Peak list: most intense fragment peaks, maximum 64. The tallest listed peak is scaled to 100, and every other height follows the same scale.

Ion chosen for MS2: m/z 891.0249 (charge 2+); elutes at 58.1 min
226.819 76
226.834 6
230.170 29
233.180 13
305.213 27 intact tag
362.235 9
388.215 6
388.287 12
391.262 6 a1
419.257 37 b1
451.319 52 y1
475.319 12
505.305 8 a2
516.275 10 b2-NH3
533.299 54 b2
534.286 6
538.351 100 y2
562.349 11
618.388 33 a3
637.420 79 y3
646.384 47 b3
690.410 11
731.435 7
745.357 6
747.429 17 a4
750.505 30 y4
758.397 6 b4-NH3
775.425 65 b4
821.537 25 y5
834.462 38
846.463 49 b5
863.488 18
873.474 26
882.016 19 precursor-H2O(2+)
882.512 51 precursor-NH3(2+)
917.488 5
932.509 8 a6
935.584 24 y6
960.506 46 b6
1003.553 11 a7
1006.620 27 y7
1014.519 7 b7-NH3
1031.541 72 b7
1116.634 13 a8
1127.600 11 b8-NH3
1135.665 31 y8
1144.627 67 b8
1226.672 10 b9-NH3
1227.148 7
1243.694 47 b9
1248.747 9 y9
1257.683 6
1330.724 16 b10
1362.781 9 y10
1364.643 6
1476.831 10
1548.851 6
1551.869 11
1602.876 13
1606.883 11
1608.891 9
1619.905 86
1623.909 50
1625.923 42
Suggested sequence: [+304.2071]-NNIEANAIVSK[+304.2071], probability 99%
Monoisotopic mass: 1780.0340 Da
Cleavages seen: 10 of 10
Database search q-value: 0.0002
Protein: General secretion pathway protein D (gspD, Q6MMM9)
Residues: 708-718
Taxon: Bdellovibrio bacteriovorus
Measured neutral mass: 1780.035 Da
Order not shown by the fragments: none

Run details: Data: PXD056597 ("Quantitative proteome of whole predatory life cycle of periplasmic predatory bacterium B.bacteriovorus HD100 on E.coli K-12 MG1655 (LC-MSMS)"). The origin of the sample is Bdellovibrio bacteriovorus HD100. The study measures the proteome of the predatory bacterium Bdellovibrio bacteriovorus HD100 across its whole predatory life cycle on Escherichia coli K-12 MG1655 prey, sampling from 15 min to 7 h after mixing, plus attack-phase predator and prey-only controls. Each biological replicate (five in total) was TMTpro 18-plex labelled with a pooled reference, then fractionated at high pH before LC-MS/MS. Recorded for this sample: strain: HD100 and K-12 MG1655; material: cell pellet; genotype: wild type; medium: Ca/HEPES buffer. Digestion: trypsin. MS/MS acquired on Orbitrap Fusion Lumos.